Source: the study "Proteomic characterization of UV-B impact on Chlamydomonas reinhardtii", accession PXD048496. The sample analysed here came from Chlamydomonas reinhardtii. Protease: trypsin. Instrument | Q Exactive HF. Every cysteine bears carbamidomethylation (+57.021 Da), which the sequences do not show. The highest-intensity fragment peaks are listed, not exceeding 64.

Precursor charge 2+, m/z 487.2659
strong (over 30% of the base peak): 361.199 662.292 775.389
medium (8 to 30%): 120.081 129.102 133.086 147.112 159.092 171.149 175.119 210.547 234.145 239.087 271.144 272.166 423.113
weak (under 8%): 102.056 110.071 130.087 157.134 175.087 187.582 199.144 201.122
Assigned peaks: 159.092 [imm(W)], 171.149 [a2], 175.119 [y1], 199.144 [b2], 361.199 [y2], 775.389 [y5]
Top candidate: VVLWDWR (highly likely)
Modifications: none | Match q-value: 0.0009 | Measured neutral mass: 972.517 Da | Order not shown by the fragments: L3-D5